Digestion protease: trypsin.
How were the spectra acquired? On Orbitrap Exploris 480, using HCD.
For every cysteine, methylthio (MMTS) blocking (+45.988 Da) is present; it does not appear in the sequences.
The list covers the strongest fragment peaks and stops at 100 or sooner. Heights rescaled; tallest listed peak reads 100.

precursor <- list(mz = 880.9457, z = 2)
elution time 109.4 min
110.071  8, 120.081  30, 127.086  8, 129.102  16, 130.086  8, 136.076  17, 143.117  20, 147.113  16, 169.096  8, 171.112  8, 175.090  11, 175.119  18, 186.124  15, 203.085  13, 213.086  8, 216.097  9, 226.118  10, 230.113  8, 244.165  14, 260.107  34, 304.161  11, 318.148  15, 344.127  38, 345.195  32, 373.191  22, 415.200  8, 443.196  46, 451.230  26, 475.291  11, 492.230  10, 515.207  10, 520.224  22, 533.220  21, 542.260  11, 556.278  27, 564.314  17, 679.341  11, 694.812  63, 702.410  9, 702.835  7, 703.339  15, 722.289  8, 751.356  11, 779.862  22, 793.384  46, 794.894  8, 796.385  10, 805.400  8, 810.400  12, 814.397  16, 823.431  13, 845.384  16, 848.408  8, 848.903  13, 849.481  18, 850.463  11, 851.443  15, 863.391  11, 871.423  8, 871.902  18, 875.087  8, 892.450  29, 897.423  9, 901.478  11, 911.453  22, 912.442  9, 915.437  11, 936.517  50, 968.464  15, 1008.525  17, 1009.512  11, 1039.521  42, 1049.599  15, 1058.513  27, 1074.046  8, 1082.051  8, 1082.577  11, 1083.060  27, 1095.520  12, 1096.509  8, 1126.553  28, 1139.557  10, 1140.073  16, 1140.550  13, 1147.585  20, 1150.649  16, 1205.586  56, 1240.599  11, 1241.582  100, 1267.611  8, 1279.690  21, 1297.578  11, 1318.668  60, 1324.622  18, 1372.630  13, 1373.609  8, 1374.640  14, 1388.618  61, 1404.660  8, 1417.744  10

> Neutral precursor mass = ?
Subtract 1.00728 from the m/z and multiply the result by 2: 1759.877 Da.

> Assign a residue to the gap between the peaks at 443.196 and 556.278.
The residue mass of leucine or isoleucine (L/I) is 113.084, which matches the gap of 113.082.

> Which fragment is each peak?
mz,ion
147.113,y1 +K
244.165,y2 +P
810.400,y8
911.453,y9 +T
1058.513,y10 +F
1205.586,y11 +F
1318.668,y12 +I
1417.744,y13 +V
213.086,b2 +DP
344.127,b3 +M
443.196,b4 +V
556.278,b5 +I
1095.520,b10
129.102,y1-H2O
130.086,y1-NH3
415.200,a4
120.081,imm F
136.076,imm Y

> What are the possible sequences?
DPMVIFFTSGTTGYPK - 0.90

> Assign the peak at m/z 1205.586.
m/z 1205.586 is identified as y11, representing the last 11 residues (FFTSGTTGYPK), charge 1+.

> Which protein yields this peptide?
medium-chain acyl-CoA ligase (Acsm1, A0A0G2K125), residues 299 to 314; the same sequence is also encoded elsewhere (other genes: 1).

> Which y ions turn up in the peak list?
y1, y2, y8, y9, y10, y11, y12 and y13.

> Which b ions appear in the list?
b2, b3, b4, b5 and b10.